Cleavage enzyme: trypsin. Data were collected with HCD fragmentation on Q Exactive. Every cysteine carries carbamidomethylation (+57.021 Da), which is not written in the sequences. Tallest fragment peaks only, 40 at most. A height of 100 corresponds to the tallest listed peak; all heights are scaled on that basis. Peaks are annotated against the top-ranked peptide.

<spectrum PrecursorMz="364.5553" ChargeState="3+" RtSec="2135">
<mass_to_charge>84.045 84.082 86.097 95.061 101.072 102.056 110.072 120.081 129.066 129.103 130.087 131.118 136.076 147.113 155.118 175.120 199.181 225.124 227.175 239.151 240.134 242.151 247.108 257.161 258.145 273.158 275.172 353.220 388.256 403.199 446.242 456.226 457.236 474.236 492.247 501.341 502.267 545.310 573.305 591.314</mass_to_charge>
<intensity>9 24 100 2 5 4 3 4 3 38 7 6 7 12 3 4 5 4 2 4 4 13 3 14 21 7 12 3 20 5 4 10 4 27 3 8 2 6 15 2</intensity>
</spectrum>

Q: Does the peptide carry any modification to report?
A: No modifications to list.

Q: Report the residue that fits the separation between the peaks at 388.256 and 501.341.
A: Peak-to-peak difference 113.085; matches leucine or isoleucine (L/I), residue mass 113.084.

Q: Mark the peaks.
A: 147.113 -> y1 +K; 275.172 -> y2 +Q; 388.256 -> y3 +I; 501.341 -> y4 +I; 492.247 -> b4; 591.314 -> b5 +V; 129.103 -> y1-H2O; 130.087 -> y1-NH3; 257.161 -> y2-H2O; 258.145 -> y2-NH3; 403.199 -> b3-H2O; 474.236 -> b4-H2O; 573.305 -> b5-H2O; 102.056 -> a1; 199.181 -> internal II-CO; 227.175 -> internal II; 242.151 -> internal IQ; 84.045 -> imm E-H2O; 84.082 -> imm K-NH3; 86.097 -> imm L/I; 101.072 -> imm Q; 136.076 -> imm Y

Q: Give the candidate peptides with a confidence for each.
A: EYKAVIIQK
How sure: confident